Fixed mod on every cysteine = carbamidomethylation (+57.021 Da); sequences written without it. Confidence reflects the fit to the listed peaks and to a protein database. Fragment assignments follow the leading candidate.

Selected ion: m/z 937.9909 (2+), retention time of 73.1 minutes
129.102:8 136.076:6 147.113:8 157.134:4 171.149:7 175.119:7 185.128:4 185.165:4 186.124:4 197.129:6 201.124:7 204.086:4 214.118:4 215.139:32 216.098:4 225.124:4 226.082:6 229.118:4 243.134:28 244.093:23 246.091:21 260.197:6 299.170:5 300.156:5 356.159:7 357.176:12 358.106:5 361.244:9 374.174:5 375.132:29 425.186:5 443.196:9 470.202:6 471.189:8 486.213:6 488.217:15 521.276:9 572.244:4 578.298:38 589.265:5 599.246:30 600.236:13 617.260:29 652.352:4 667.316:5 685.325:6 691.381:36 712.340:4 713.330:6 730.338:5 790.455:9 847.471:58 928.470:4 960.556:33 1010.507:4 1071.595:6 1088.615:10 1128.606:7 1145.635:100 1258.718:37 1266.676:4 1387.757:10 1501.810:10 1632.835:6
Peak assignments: 1145.635 = y11, 847.471 = y8, 578.298 = y5, 1258.718 = y12, 691.381 = y6, 960.556 = y9, 215.139 = a2, 599.246 = b5-H2O, 375.132 = internal MNE, 617.260 = b5, 243.134 = b2, 244.093 = internal NE, 246.091 = internal MN, 488.217 = b4, 600.236 = b5-NH3, 357.176 = internal NEI, 1501.810 = y14, 1387.757 = y13, 1088.615 = y10, 361.244 = y3, 790.455 = y7, 521.276 = y4, 147.113 = y1, 471.189 = b4-NH3, 129.102 = y1-H2O, 1128.606 = y11-NH3, 1071.595 = y10-NH3, 1632.835 = y15, 470.202 = b4-H2O, 260.197 = y2, 226.082 = internal NE-H2O, 730.338 = b6, 299.170 = internal IGQ, 374.174 = b3, 300.156 = internal EIG, 589.265 = a5, 225.124 = b2-H2O, 1010.507 = b9-H2O, 712.340 = b6-H2O, 216.098 = internal NE-CO
Peptide call: EIMNEIGQLGVLGCTLK - very strong, 99%
Mods: only the fixed ones
Formula: C80H139N21O26S2
Theoretical neutral mass: 1873.9642 Da
Mass error: +1.6 ppm
Intensity explained: 85%

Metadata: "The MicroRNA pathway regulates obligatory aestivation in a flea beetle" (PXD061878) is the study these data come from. Species sampled: Psylliodes chrysocephalus. Recorded for this sample: material: whole body, adult females (pool of 4). The peptides result from digestion with trypsin. These are HCD spectra acquired on Q Exactive.